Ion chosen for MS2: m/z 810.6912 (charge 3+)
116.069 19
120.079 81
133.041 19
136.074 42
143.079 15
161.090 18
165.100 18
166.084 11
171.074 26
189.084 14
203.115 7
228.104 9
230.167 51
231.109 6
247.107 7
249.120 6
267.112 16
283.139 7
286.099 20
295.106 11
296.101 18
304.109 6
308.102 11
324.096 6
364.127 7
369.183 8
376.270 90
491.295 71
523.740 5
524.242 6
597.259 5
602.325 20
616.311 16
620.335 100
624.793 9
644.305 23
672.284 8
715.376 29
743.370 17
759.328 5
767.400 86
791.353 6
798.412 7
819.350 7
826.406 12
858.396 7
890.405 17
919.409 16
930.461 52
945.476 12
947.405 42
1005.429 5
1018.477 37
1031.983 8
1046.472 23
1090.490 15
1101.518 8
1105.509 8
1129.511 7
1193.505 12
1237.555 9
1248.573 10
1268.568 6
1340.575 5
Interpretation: STDPDRFQVM(ox)FC(cam)YFEDK(tmt)
P(correct): 0.99
PTMs: oxidation on M10, carbamidomethylation on C12 and a TMT 6/10/11-plex tag on K17
Error: -14.5 ppm
Matched intensity: 79%
Cleavages seen: 13 of 16
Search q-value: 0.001
Protein match: Phosphatidylinositol 4-kinase alpha (Pi4ka, E9Q3L2)
Location: 910-926
Labelled peaks: y1 +K(tmt) (376.270); y2 +D (491.295); y3 +E (620.335); y4 +F (767.400); y5 +Y (930.461); y6 +C(cam) (1090.490); y7 +F (1237.555); b2 +ST (189.084); b3 +D (304.109); b6 +PDR (672.284); b7 +F (819.350); b8 +Q (947.405); b9 +V (1046.472); b9 2+ (523.740); b10 +M(ox) (1193.505); b10 2+ (597.259); b11 +F (1340.575); y3-H2O (602.325); b2-H2O (171.074); b3-H2O (286.099); b10-CH4SO (1129.511); a2 (161.090); a7 (791.353); a8 (919.409); a9 (1018.477); int. VM(ox) (247.107); int. M(ox)F-CO (267.112); int. M(ox)F (295.106); int. C(cam)Y-CO (296.101); int. FC(cam) (308.102); int. C(cam)Y (324.096); int. PDR (369.183); int. PDRFQ (644.305); int. PDRFQV (743.370); imm(F) (120.079); imm(C(cam)) (133.041); imm(Y) (136.074); cleaved tag (230.167); b9 2+ iso1 (524.242)

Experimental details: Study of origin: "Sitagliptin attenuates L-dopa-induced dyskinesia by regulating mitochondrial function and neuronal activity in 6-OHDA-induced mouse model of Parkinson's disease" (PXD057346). The sample is from Mus musculus. Experimental condition: run type: fraction series; material: striatum; mixed conditions: vehicle + L-dopa and sitagliptin + L-dopa; fraction: fraction 11. Digest: trypsin. Measured on Orbitrap Exploris 240 (HCD).